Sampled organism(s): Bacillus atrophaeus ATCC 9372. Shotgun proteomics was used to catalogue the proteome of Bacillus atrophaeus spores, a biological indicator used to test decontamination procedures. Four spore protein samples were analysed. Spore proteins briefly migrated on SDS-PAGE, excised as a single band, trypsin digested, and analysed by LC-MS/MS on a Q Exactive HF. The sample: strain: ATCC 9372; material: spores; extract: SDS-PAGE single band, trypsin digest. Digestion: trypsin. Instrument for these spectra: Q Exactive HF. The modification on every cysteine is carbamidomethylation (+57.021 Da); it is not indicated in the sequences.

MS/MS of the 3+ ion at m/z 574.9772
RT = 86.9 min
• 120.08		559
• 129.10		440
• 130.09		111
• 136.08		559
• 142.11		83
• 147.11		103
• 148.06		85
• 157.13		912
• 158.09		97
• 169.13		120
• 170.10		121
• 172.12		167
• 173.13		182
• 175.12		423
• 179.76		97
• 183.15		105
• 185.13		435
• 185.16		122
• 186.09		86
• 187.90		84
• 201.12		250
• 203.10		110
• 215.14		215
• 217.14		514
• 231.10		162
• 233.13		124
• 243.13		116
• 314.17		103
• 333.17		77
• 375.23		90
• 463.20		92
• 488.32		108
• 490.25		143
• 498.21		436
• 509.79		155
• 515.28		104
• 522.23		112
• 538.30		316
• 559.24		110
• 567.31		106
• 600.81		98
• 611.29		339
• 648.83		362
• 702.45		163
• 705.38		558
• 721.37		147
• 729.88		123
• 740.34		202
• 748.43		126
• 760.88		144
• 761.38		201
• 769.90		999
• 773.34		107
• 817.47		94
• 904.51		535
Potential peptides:
* ALEIYDRNPLYTVR - confident
Calculated monoisotopic mass: 1721.9101 Da; Precursor error: -0.2 ppm; Matched intensity: 51%
Peak annotations: 136.08 = imm. Y, 157.13 = a2, 158.09 = y1-NH3, 173.13 = internal TV-CO, 175.12 = y1, 185.13 = b2, 201.12 = internal TV, 215.14 = internal LE-CO, 243.13 = internal LE, 314.17 = b3, 375.23 = y3, 509.79 = y8^2, 538.30 = y4, 567.31 = y9^2, 648.83 = y10^2, 705.38 = y11^2, 748.43 = y6, 760.88 = y12-H2O^2, 761.38 = y12-NH3^2, 769.90 = y12^2